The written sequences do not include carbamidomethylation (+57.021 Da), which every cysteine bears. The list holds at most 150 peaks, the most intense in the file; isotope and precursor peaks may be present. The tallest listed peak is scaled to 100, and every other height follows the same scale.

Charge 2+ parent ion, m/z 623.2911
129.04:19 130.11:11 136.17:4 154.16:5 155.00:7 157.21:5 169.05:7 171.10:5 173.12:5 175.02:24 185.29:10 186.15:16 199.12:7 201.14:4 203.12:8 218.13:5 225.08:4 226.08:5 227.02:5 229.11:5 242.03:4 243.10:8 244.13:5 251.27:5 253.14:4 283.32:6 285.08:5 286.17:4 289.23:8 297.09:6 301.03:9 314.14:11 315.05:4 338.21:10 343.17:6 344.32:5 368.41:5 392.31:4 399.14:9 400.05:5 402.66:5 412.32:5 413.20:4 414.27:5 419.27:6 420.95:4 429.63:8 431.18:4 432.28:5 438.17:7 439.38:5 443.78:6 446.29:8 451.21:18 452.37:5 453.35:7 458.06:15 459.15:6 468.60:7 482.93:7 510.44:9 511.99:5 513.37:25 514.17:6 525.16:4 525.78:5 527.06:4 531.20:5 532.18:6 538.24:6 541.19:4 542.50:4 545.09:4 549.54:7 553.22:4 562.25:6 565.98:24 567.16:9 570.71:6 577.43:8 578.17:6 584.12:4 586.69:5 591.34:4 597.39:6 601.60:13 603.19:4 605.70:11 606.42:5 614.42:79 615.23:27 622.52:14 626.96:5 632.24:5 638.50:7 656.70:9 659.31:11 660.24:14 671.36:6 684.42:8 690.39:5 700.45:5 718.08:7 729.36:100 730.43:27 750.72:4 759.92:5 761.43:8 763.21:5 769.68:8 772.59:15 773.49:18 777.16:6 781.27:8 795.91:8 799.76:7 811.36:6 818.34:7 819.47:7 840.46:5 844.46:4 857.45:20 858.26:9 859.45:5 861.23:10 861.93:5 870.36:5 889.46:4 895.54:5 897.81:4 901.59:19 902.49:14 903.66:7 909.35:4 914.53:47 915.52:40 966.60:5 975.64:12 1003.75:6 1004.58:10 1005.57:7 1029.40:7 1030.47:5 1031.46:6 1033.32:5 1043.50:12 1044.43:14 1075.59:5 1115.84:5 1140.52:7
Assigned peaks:
- y2 +YR, 338.21
- y3 +L, 451.21
- y5 +DY, 729.36
- y6 +K, 857.45
- y7 +G, 914.53
- y7++, 458.06
- y8 +E, 1043.50
- y9++ +S, 565.98
- b2 +DS, 203.12
- b6, 632.24
- b3-H2O, 314.14
- y1 or a2, 175.02
- immonium Y, 136.17
- y3 M+1, 452.37
- y5 M+1, 730.43
- y6 M+1, 858.26
Top candidate: DSEGKDYLYR
Certainty: 99%
Mods: none; Chemical formula: C54H80N14O20; Theoretical neutral mass: 1244.5673 Da; Mass error: +0.3 ppm; Intensity explained: 25%; Backbone bonds with an ion: 8 of 9; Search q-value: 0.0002; Residues whose order the peaks leave open: Y9-R10

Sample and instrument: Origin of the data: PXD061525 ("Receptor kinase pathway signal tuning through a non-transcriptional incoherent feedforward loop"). The sample material stems from Arabidopsis thaliana. Digestion was done with trypsin. Data were collected on Orbitrap Fusion. The fragment scans are low resolution (about ±0.5 m/z).